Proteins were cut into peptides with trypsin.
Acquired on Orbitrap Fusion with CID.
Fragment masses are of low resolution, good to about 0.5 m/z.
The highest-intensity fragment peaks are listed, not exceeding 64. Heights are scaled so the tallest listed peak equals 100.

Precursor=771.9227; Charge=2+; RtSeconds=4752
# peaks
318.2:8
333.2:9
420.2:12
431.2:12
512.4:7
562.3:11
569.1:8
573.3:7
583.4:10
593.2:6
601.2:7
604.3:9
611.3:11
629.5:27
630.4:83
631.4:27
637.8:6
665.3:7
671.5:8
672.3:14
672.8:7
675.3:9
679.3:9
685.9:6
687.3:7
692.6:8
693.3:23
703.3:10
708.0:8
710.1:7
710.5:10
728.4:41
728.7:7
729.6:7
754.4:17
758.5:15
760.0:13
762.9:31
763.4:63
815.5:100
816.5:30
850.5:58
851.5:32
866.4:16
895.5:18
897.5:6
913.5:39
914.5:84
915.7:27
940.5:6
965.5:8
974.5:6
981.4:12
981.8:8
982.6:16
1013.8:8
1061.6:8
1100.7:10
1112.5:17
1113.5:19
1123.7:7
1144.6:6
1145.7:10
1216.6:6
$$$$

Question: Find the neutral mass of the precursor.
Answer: A neutral mass of 1541.831 Da follows from (m/z − 1.00728) × 2.

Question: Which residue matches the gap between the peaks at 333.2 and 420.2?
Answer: The gap amounts to 87.0; the matching residue is serine (S) at residue mass 87.0.

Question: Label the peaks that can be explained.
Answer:
y3 +SAR	333.2
y4 +S	420.2
y6 +PL	630.4
y7 +Q	758.5
y8 +G	815.5
y9 +V	914.5
y11 +SV	1100.7
b7	728.4
b9 +GQ	913.5
b11 +PL	1123.7
y9-NH3	897.5
b5-H2O	512.4
b6-H2O	611.3
b7-H2O	710.5
b9-H2O	895.5
a10	982.6
precursor-H2O++	763.4
y6 13C	631.4
y8 13C	816.5
y9 13C	915.7

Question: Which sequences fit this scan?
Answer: LLTDSVVGQPLSSAR (confident, 99%)

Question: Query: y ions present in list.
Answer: y3, y4, y6, y7, y8, y9 and y11.

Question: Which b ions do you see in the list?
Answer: b7, b9 and b11.

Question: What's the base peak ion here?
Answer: m/z 815.5 is assigned as y8, that is, the last 8 residues (GQPLSSAR), charge 1+.